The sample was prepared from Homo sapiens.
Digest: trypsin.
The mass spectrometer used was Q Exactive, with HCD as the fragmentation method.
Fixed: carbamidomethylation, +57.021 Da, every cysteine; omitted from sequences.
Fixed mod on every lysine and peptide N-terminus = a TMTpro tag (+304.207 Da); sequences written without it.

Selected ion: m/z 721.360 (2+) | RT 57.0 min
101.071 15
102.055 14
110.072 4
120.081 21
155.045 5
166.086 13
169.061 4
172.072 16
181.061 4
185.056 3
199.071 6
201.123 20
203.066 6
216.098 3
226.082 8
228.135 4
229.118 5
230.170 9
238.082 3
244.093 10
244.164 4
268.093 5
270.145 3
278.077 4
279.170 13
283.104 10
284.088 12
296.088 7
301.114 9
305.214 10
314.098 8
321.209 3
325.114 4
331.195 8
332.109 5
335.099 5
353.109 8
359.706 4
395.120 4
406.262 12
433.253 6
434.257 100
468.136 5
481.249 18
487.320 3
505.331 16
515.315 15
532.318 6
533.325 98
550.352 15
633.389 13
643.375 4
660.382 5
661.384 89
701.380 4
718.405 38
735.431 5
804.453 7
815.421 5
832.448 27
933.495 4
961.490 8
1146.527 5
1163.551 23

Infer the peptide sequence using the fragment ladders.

Converting the precursor at m/z 721.360 (2+) to neutral mass gives 1440.705 Da.

The b series is read from the N-terminus and starts from a proton (1.007):
b1 434.257: +433.250 = E with the terminal +304.21
b2 533.325: +99.068 = V
b3 661.384: +128.059 = Q
b4 718.405: +57.021 = G
b5 832.448: +114.043 = N
b6 961.490: +129.042 = E
b8 1163.551: +202.061 = maybe A + M, or D + S; order not shown
Mass difference, last b ion to MH+ minus H2O: 260.15 = maybe F + L/I; order not shown

Putting the steps together: EVQGNE(202.061 Da)(260.15 Da). This is not a full sequence.

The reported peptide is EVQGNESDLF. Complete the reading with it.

202.061 Da is SD, whose residues add up to 202.059.
260.15 Da is LF, whose residues add up to 260.152.
The whole peptide comes to 1440.706 Da, against 1440.705 measured.

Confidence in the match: 99%
Ions assigned: 166.086 y1 | 279.170 y2 | 434.257 b1 | 533.325 b2 | 661.384 b3 | 718.405 b4 | 832.448 b5 | 961.490 b6 | 1163.551 b8 | 515.315 b2-H2O | 643.375 b3-H2O | 701.380 b4-NH3 | 815.421 b5-NH3 | 1146.527 b8-NH3 | 406.262 a1 | 505.331 a2 | 633.389 a3 | 804.453 a5 | 933.495 a6 | 172.072 GN internal | 185.056 SD-H2O internal | 201.123 DL-CO internal | 203.066 SD internal | 216.098 NE-CO internal | 226.082 NE-H2O internal | 228.135 VQ internal | 229.118 DL internal | 244.093 NE internal | 283.104 GNE-H2O internal | 301.114 GNE internal | 314.098 ESD-H2O internal | 332.109 ESD internal | 101.071 Imm-Q | 102.055 Imm-E | 120.081 Imm-F | 305.214 intact tag